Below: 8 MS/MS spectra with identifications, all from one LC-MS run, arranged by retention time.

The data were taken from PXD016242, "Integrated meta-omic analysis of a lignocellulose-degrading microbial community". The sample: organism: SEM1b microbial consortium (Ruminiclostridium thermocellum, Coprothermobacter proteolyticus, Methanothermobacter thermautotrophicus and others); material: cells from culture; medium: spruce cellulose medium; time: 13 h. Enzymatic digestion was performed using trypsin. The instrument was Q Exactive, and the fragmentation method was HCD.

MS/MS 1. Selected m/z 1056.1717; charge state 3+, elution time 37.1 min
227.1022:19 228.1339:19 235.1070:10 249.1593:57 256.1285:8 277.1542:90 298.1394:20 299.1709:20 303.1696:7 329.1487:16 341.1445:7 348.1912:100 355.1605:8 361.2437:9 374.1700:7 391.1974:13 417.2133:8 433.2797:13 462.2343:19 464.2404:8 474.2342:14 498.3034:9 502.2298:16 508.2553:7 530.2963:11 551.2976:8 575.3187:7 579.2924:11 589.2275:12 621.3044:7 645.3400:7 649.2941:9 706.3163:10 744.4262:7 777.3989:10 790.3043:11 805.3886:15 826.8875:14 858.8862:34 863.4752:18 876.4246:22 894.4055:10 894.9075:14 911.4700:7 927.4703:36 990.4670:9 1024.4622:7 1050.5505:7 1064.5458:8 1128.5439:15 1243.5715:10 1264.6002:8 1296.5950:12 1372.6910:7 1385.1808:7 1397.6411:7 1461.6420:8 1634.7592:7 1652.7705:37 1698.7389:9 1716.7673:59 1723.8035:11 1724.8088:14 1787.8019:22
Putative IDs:
* LYAINPEAGFFGVAPGTSMDSNPNAM[Oxidation]HTIK | high
Identified fragments: y3 361.2437, y4 498.3034, y5 645.3400, y8 927.4703, y8²⁺ 464.2404, y10 1128.5439, y11 1243.5715, y13 1461.6420, y16 1716.7673, y16²⁺ 858.8862, y17 1787.8019, y17²⁺ 894.4055, y25²⁺ 1296.5950, b2 277.1542, b3 348.1912, b5 575.3187, y8-CH4SO 863.4752, y10-CH4SO 1064.5458, y13-CH4SO 1397.6411, y16-CH4SO 1652.7705, y16-CH4SO²⁺ 826.8875, y17-CH4SO 1723.8035, y25-CH4SO²⁺ 1264.6002, a2 249.1593, PE internal 227.1022, IN internal 228.1339, YA internal 235.1070, PGT internal 256.1285, PEA internal 298.1394, AIN internal 299.1709, NPE internal 341.1445, PEAG internal 355.1605, YAIN internal 462.2343, PEAGF internal 502.2298, PGTSMD internal 589.2275, PEAGFF internal 649.2941, y17²⁺ M+1 894.9075, y17-CH4SO M+1 1724.8088

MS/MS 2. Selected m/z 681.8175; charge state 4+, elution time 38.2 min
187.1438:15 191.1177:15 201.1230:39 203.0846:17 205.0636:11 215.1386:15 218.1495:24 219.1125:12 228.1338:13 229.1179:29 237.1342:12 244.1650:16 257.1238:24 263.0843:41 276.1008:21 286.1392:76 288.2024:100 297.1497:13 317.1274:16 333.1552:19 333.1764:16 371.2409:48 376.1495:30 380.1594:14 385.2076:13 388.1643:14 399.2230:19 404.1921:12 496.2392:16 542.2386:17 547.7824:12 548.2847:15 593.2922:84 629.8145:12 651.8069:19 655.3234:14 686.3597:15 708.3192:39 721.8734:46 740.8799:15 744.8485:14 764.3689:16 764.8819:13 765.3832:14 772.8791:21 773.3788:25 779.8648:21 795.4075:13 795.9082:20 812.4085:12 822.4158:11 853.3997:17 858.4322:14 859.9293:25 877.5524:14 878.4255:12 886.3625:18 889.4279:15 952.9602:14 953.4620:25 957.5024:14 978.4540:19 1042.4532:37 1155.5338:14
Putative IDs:
* MANAATIAGM[Oxidation]AFANAFLGVC[Carbamidomethyl]HSM[Oxidation]AHK | high
Identified fragments: y7 886.3625, y9 1042.4532, y10 1155.5338, y11²⁺ 651.8069, y14²⁺ 779.8648, y15²⁺ 853.3997, b2 203.0846, b3 317.1274, b4 388.1643, y5-H2O²⁺ 286.1392, y6-H2O 708.3192, y9-CH4SO 978.4540, b6-H2O 542.2386, b7-H2O 655.3234, ANA internal 257.1238, AGM[Oxidation] internal 276.1008, FAN internal 333.1552, AFAN internal 404.1921

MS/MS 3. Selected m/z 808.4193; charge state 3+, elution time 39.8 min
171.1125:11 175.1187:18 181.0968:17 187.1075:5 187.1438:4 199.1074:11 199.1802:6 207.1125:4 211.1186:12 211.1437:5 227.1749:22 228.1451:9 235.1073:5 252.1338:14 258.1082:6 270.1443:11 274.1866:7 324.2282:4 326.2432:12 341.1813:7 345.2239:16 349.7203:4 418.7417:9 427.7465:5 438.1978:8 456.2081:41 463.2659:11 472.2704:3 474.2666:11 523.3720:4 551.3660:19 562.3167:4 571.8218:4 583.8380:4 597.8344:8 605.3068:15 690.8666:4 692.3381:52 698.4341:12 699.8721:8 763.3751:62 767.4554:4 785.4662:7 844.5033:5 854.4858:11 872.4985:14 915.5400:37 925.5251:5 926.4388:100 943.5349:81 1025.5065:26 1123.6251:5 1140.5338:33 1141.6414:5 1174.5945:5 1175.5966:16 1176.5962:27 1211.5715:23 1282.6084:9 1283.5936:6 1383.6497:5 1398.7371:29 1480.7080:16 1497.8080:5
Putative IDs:
* ARPLLFSSAPTAADVYASMEAVR | very high
Identified fragments: y1 175.1187, y2 274.1866, y3 345.2239, y4 474.2666, y5 605.3068, y6 692.3381, y7 763.3751, y8 926.4388, y9 1025.5065, y10 1140.5338, y11 1211.5715, y12 1282.6084, y13 1383.6497, y14 1480.7080, y22²⁺ 1176.5962, b2 228.1451, b5 551.3660, b6 698.4341, b6²⁺ 349.7203, b7 785.4662, b8 872.4985, b9 943.5349, b9²⁺ 472.2704, b11 1141.6414, b14 1398.7371, b14²⁺ 699.8721, b15 1497.8080, b2-NH3 211.1186, b7-H2O 767.4554, b8-H2O 854.4858, b8-H2O²⁺ 427.7465, b9-H2O 925.5251, b9-H2O²⁺ 463.2659, b11-H2O 1123.6251, b11-H2O²⁺ 562.3167, b12-H2O²⁺ 597.8344, b14-H2O²⁺ 690.8666, a5 523.3720, a8 844.5033, a9 915.5400, AV internal 171.1125, PT-H2O internal 181.0968, PT internal 199.1074, LL-CO internal 199.1802, FS-CO internal 207.1125, PL internal 211.1437, LL internal 227.1749, FS internal 235.1073, APT-H2O internal 252.1338, AAD internal 258.1082, APT internal 270.1443, PLL internal 324.2282, APTA internal 341.1813, PTAAD internal 456.2081

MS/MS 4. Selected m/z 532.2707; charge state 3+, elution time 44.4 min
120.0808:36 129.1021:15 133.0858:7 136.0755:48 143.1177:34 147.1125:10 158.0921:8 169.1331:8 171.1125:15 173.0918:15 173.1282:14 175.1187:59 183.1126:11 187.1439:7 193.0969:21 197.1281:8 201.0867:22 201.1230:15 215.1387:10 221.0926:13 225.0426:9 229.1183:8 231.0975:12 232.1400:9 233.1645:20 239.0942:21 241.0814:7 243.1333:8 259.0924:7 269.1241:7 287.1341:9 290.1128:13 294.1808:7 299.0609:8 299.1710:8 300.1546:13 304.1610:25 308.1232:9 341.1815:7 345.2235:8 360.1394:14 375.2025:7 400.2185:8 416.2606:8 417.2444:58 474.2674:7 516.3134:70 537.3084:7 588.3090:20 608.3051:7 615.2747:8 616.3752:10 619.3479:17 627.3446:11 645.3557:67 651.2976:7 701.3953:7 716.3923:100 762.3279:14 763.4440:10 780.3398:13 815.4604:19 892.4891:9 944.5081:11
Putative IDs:
* YGSITEEVAEVLER | very high
Identified fragments: y1 175.1187, y2 304.1610, y3 417.2444, y4 516.3134, y5 645.3557, y6 716.3923, y7 815.4604, y8 944.5081, b2 221.0926, b3 308.1232, b6 651.2976, b7 780.3398, y1-NH3 158.0921, y2-NH3 287.1341, y3-NH3 400.2185, y5-H2O 627.3446, b3-H2O 290.1128, b7-H2O 762.3279, a2 193.0969, VA-CO internal 143.1177, VA internal 171.1125, AE-CO internal 173.0918, SI-CO internal 173.1282, SI-H2O internal 183.1126, IT-CO internal 187.1439, IT-H2O internal 197.1281, AE internal 201.0867, SI internal 201.1230, IT internal 215.1387, EV internal 229.1183, TE internal 231.0975, EE-H2O internal 241.0814, LE internal 243.1333, EE internal 259.0924, EVA internal 300.1546, TEE internal 360.1394, Y immonium 136.0755

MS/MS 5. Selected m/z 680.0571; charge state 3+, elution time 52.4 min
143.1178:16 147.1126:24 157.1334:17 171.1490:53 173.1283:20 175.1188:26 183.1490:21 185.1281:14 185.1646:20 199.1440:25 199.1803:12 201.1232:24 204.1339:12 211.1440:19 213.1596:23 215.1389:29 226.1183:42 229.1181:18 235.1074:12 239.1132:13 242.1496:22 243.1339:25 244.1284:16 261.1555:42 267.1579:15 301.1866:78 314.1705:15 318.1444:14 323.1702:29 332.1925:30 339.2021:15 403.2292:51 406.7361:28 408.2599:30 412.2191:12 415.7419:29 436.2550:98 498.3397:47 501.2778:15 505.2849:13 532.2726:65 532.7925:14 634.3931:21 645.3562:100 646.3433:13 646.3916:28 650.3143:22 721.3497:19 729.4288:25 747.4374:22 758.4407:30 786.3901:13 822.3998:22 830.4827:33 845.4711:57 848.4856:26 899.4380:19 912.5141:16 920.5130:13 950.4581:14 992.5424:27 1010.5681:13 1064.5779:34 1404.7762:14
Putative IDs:
* VVPPQIPLTTFSILEAANK | very high
Identified fragments: y1 147.1126, y2 261.1555, y3 332.1925, y4 403.2292, y5 532.2726, y6 645.3562, y7 758.4407, y8 845.4711, y9 992.5424, y13 1404.7762, y17²⁺ 920.5130, b2 199.1440, b6 634.3931, y2-NH3 244.1284, a2 171.1490, LEA internal 314.1705, PPQ internal 323.1702, PQI internal 339.2021, PPQI internal 436.2550, PPQIPL internal 646.3916

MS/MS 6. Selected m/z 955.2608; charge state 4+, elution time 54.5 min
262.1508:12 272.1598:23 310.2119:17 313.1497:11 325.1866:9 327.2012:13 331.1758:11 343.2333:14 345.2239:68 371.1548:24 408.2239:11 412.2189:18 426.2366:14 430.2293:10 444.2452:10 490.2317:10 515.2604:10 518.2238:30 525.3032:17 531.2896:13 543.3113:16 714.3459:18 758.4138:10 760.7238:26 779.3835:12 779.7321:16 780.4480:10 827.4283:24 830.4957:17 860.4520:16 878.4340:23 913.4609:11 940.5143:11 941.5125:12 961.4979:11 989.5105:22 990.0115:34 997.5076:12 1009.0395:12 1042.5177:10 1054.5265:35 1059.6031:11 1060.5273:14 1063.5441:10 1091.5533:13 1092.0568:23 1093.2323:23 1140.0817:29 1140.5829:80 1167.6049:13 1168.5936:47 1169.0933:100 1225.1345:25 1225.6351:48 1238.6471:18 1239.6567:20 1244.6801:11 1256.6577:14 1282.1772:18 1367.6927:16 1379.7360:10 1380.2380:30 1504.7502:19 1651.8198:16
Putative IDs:
* LSAVTAPSGEFPVILGPGFGGVIFHEAIGHSLEADGIR | high
Identified fragments: y3 345.2239, y5 531.2896, y8 860.4520, y9 997.5076, y10 1054.5265, y11 1167.6049, y12 1238.6471, y13 1367.6927, y14 1504.7502, y15 1651.8198, y19²⁺ 989.5105, y21²⁺ 1091.5533, y22²⁺ 1140.0817, y23²⁺ 1168.5936, y24²⁺ 1225.1345, y27²⁺ 1379.7360, b3 272.1598, b6 543.3113, b10 913.4609, b11 1060.5273, b13 1256.6577, b6-H2O 525.3032, b11-H2O 1042.5177, PVI internal 310.2119, APSG internal 313.1497, LGPG internal 325.1866, GGVI internal 327.2012, PSGE internal 371.1548, PGFGGV internal 515.2604, PSGEF internal 518.2238, y19²⁺ M+1 990.0115, y21²⁺ M+1 1092.0568, y23²⁺ M+1 1169.0933, y24²⁺ M+1 1225.6351, y12 M+1 1239.6567, y27²⁺ M+1 1380.2380

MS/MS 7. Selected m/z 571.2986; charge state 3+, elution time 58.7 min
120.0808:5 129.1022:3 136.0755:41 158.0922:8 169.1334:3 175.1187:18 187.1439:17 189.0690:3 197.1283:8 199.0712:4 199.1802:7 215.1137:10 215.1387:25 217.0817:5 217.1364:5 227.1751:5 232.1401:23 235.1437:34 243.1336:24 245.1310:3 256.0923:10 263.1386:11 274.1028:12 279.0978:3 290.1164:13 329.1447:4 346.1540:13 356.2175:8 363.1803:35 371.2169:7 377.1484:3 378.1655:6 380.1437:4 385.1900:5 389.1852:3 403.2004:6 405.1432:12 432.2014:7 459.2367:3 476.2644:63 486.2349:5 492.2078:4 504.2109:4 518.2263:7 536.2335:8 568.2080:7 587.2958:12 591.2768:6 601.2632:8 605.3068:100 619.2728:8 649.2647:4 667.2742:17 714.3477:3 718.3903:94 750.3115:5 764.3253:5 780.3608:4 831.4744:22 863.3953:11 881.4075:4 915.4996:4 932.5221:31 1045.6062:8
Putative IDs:
* VYDTGMITILEIMGR | very high
Identified fragments: y1 175.1187, y2 232.1401, y3 363.1803, y4 476.2644, y5 605.3068, y6 718.3903, y7 831.4744, y8 932.5221, y9 1045.6062, b2 263.1386, b3 378.1655, b5 536.2335, b6 667.2742, b7 780.3608, b8 881.4075, y1-NH3 158.0922, y2-NH3 215.1137, y3-NH3 346.1540, y4-NH3 459.2367, y5-H2O 587.2958, y8-NH3 915.4996, b2-H2O 245.1310, b5-H2O 518.2263, b6-H2O 649.2647, b8-H2O 863.3953, a2 235.1437, IT-CO internal 187.1439, GM internal 189.0690, IT-H2O internal 197.1283, DT-H2O internal 199.0712, IL-CO internal 199.1802, IT internal 215.1387, DT internal 217.0817, IL internal 227.1751, LE internal 243.1336, DTG-H2O internal 256.0923, DTG internal 274.1028, YD internal 279.0978, TGM internal 290.1164, ILE internal 356.2175, YDT internal 380.1437, TGMI internal 403.2004, DTGM internal 405.1432, Y immonium 136.0755

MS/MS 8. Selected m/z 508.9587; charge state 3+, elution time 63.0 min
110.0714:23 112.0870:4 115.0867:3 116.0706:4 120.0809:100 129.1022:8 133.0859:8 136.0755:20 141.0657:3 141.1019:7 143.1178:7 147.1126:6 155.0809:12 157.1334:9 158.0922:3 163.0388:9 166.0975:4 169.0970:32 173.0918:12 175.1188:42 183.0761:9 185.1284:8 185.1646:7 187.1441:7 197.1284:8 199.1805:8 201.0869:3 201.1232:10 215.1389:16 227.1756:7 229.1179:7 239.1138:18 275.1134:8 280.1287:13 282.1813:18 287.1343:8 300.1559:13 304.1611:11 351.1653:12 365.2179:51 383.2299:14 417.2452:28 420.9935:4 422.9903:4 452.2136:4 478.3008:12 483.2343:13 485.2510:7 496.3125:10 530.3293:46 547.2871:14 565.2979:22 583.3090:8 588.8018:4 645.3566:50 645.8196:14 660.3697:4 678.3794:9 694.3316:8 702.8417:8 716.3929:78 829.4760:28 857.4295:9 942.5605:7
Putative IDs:
* EAPALTIIADLIER | very high
Identified fragments: y1 175.1188, y2 304.1611, y3 417.2452, y4 530.3293, y5 645.3566, y6 716.3929, y7 829.4760, y8 942.5605, b2 201.0869, b6 583.3090, y1-NH3 158.0922, y2-NH3 287.1343, b2-H2O 183.0761, b3-H2O 280.1287, b4-H2O 351.1653, b6-H2O 565.2979, b7-H2O 678.3794, a2 173.0918, AP-CO internal 141.1019, AL-CO internal 157.1334, AP internal 169.0970, AL internal 185.1284, LT-CO internal 187.1441, LT-H2O internal 197.1284, II-CO internal 199.1805, DL-CO internal 201.1232, LT internal 215.1389, II internal 227.1756, DL internal 229.1179, PAL internal 282.1813, IAD internal 300.1559, PALT internal 383.2299, PALTI internal 496.3125, R-NH3 immonium 112.0870